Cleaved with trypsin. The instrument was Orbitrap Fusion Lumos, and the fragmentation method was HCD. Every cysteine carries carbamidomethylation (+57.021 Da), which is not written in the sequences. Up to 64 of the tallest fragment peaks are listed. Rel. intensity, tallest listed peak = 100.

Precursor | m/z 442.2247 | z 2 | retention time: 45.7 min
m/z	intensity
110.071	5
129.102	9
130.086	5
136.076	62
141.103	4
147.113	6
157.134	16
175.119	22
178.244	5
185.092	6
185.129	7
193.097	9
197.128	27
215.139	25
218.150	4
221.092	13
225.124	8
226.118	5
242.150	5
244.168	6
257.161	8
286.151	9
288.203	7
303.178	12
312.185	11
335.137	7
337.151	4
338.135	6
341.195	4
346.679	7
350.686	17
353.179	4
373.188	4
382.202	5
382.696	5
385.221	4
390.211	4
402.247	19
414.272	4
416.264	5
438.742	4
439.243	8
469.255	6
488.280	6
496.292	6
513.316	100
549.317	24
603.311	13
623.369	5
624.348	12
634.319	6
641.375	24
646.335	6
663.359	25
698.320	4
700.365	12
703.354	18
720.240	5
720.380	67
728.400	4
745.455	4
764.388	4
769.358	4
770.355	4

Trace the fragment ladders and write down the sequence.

The 2+ precursor ion, m/z 442.2247, has neutral mass 882.435 Da.

y ladder, read from the C-terminal end, beginning with water plus a proton (19.018):
y1 175.119: +156.101 = R
y2 303.178: +128.059 = Q
y3 402.247: +99.069 = V
y4 549.317: +147.070 = F
y5 663.359: +114.042 = N
y6 720.380: +57.021 = G
Last y -> MH+ (whole peptide): 163.06 = Y

b series, N-terminal end first, starting from the mass of a proton (1.007):
b2 221.092: +220.085 = possibly G + Y (order not shown)
b3 335.137: +114.045 = N

YGNFVQR matches; calculated mass 882.435 Da.

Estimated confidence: 99%
Interpreted peaks:
y6: 720.38
Imm-Y: 136.08
y5: 663.36
y4: 549.32
y1: 175.12
y3: 402.25
y6-NH3: 703.35
b2: 221.09
y2: 303.18
y2-NH3: 286.15
a2: 193.10
b3: 335.14
y5-NH3: 646.34
y3-NH3: 385.22